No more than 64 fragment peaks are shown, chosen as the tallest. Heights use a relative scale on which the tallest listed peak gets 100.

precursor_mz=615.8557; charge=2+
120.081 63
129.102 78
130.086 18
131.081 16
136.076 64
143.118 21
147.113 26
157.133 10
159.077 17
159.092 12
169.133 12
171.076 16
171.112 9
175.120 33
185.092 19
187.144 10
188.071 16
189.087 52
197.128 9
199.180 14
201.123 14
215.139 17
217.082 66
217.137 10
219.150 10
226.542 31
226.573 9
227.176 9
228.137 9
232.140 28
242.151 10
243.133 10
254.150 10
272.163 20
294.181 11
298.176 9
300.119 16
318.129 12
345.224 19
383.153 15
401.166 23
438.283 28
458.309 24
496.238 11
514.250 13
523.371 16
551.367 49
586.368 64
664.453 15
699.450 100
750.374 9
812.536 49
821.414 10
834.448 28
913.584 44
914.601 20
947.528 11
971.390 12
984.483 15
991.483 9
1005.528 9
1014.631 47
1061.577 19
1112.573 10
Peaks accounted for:
y1	175.120
y2	232.140
y3	345.224
y4	458.309
y5	586.368
y6	699.450
y7	812.536
y8	913.584
y9	1014.631
b2	217.082
b3	318.129
b3-18	300.119
b4-18	401.166
b5-18	514.250
a2	189.087
Peptide call: SETTLIQIIGR
Conf.: almost certain, 99%
Other possibilities: none found
Explained intensity: 40%
From protein: UvrABC system protein B (uvrB, H9UBP7)
Organism: Fervidobacterium pennivorans
Order not shown by the fragments: S1-E2

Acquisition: Source species: Fervidobacterium pennivorans DSM 9078. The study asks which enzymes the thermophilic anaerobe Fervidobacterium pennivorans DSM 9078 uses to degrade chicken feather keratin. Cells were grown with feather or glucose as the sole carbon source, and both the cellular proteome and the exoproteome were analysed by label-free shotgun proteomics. Recorded for this sample: strain: DSM 9078; genome: CP003260. Enzyme: trypsin. The peptides were measured on Orbitrap Exploris 480.